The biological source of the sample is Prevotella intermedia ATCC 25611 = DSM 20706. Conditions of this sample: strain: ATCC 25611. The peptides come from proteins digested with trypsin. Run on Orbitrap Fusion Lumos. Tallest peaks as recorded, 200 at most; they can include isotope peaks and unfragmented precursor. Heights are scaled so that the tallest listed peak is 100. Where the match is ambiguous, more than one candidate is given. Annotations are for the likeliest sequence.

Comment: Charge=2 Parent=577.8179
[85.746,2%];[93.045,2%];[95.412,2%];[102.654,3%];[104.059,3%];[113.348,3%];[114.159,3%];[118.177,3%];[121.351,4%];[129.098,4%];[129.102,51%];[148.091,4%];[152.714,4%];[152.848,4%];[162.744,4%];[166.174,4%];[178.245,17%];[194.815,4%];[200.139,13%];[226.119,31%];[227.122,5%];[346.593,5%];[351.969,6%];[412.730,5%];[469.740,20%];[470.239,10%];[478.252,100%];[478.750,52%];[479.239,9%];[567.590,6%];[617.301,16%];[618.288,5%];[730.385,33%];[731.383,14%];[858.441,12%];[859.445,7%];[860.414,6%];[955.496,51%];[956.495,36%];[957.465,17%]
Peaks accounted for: 617.301 y5; 730.385 y6; 858.441 y7; 955.496 y8; 478.252 y8²⁺; 200.139 b2; 469.740 y8-NH3²⁺; 226.119 int. PQ; 227.122 int. PQ 13C; 470.239 y8-NH3²⁺ 13C; 478.750 y8²⁺ 13C; 731.383 y6 13C; 859.445 y7 13C; 956.495 y8 13C
Match: AKPQIEANQR
Confidence: 90%
Calculated mass: 1153.6204 Da
Precursor error: +0.8 ppm
Backbone bonds with an ion: 4 of 9
Stretches of unproven order: A1-K2, E6-R10